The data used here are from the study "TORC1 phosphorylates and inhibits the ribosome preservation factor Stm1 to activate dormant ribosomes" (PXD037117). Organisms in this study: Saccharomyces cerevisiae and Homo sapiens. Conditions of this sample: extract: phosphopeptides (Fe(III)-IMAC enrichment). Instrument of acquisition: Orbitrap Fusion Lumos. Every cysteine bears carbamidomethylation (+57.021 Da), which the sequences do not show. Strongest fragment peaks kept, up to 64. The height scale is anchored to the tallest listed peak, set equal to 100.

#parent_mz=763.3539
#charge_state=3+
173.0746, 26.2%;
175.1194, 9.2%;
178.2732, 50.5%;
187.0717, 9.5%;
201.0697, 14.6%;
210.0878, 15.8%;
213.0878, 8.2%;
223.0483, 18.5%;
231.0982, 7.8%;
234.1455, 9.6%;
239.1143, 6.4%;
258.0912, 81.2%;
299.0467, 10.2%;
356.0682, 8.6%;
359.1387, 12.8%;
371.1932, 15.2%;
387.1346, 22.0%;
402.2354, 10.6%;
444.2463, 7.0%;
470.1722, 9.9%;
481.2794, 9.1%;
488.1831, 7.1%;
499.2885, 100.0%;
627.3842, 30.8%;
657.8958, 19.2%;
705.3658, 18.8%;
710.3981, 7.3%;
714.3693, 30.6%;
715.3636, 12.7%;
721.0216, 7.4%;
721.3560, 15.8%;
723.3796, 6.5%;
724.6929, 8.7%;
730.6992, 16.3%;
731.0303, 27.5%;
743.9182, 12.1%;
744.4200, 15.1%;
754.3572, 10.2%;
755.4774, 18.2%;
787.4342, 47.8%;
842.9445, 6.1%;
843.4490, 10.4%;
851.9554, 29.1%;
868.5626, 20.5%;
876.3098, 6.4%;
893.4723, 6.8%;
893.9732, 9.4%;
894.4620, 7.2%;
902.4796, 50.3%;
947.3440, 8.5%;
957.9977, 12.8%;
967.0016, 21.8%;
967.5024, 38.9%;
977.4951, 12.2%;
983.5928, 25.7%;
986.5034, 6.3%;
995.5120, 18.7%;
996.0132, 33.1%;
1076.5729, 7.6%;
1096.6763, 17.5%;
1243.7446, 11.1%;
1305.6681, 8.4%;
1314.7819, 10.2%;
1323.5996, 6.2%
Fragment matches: 234.15 [y2], 402.24 [y4], 499.29 [y5], 627.38 [y6], 755.48 [y7], 868.56 [y8], 983.59 [y9], 1096.68 [y10], 1243.74 [y11], 1314.78 [y12], 657.90 [y12++], 743.92 [y14++], 787.43 [y15++], 851.96 [y16++], 902.48 [y17++], 967.00 [y18++], 995.51 [y19++], 299.05 [b2], 356.07 [b3], 481.28 [y5-H2O], 842.94 [y16-H2O++], 843.45 [y16-NH3++], 893.47 [y17-H2O++], 893.97 [y17-NH3++], 958.00 [y18-H2O++], 986.50 [y19-H2O++], 201.07 [b2-H3PO4], 258.09 [b3-H3PO4], 387.13 [b4-H3PO4], 488.18 [b5-H3PO4], 876.31 [b9-H3PO4], 947.34 [b10-H3PO4], 730.70 [p-H3PO4+++], 187.07 [internal GE], 213.09 [internal ET-H2O], 231.10 [internal ET], 731.03 [p-H3PO4+++ M+1], 744.42 [y14++ M+1], 894.46 [y17-NH3++ M+1], 967.50 [y18++ M+1], 996.01 [y19++ M+1]
Peptide call: S[Phospho]MGETESGDAFLDLKKPPASK 99%
PTMs: phosphorylation on S1 | Theoretical neutral mass: 2287.0443 Da | Intensity explained: 72%